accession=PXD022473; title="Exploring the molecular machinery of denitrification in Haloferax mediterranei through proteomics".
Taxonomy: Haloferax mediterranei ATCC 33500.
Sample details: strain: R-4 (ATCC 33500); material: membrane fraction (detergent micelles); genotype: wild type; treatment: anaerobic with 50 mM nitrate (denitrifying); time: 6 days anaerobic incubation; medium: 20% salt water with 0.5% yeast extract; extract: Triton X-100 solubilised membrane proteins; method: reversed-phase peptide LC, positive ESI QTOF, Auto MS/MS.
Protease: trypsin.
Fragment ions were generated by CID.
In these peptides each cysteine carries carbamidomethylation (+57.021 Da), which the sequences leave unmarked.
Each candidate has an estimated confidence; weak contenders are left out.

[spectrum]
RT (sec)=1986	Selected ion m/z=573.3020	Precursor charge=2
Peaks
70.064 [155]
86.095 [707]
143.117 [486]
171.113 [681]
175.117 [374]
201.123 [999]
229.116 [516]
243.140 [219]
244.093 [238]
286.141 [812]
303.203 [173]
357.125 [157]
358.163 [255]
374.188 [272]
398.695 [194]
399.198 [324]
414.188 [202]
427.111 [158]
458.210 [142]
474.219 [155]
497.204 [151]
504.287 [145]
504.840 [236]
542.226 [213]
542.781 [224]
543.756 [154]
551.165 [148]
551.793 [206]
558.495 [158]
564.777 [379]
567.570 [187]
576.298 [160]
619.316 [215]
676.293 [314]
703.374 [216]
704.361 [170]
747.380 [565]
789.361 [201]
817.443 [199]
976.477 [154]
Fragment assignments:
- y1 +R, 175.117
- y4 +SAK(carb), 504.287
- y5 +D, 619.316
- y6 +Q, 747.380
- y6++, 374.188
- b2 +GI, 171.113
- b3 +D, 286.141
- a2, 143.117
- prec-NH3++, 564.777
- imm. L/I, 86.095
Assignment: GIDLQDSAK(carb)R (90%)
PTMs: carbamylation on K9; Formula: C46H80N16O18; Theoretical neutral mass: 1144.5837 Da; Bond coverage: 6 of 9; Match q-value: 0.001; Protein match: Glutamate--tRNA ligase (gltX, I3R853); Organism: Haloferax mediterranei; Precursor neutral mass: 1144.589 Da; Stretches of unproven order: G1-I2, S7-K9